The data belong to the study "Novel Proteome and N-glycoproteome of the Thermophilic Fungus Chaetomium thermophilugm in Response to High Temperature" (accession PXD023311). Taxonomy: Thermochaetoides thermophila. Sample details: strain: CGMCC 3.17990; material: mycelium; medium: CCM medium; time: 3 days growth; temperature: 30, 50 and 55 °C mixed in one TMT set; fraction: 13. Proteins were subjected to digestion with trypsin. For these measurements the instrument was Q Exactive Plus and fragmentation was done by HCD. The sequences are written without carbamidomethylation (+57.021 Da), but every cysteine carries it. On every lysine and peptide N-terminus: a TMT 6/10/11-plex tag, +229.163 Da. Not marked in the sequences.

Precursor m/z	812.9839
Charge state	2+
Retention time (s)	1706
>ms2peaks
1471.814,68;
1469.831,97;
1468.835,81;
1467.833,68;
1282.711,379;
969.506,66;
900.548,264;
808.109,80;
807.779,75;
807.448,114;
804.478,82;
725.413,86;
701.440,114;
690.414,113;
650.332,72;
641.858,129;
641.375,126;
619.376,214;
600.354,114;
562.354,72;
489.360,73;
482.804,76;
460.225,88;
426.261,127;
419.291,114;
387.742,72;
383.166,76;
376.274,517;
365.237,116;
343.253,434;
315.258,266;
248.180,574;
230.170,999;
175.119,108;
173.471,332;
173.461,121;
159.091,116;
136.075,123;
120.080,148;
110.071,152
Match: LPGNNPLAGWK, 99%
Modified residues: only the fixed ones
Formula: C70[13C]8H123N17[15N]2O18
Calculated mass: 1623.9503 Da
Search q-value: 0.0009
Taxon: Chaetomium thermophilum
Order not shown by the fragments: P2-N5, P6-L7
Peaks accounted for: 159.09 [immonium W] | 230.17 [cleaved tag] | 315.26 [a1] | 343.25 [b1] | 376.27 [y1] | 383.17 [internal PGNN] | 562.35 [y2] | 619.38 [y3] | 641.86 [y10^2+] | 690.41 [y4] | 725.41 [b5] | 900.55 [y6] | 1282.71 [y10]